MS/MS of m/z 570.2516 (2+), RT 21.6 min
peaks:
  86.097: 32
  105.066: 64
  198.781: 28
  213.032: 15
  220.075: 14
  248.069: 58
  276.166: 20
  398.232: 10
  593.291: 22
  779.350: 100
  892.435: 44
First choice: SC[Carbamidomethyl]IGETSETR
Estimated confidence: 0.90
Precursor error: -3.3 ppm
Explained intensity: 71%
Bond coverage: 4 of 9
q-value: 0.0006
From protein: Complement component C7 (C7, Q29RQ1)
Observed mass: 1138.489 Da
Order not fixed by the main ion series: S1-C2, G4-E5, T6-E8, T9-R10
Peaks accounted for: 276.166 -> y2, 593.291 -> y5, 779.350 -> y7, 892.435 -> y8, 248.069 -> b2, 220.075 -> a2, 86.097 -> imm(L/I)

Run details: Material from Bos taurus was analysed. Conditions of this sample: strain: TBL20 (BL20 infected with Theileria annulata Hissar); material: extracellular vesicles from culture supernatant; treatment: Theileria annulata infection; time: 12 hours conditioning; medium: RPMI with 20% EV-depleted fetal calf serum; extract: ultracentrifugation EV pellet, tryptic digest. For digestion, trypsin was used. The measurements were made on Q Exactive.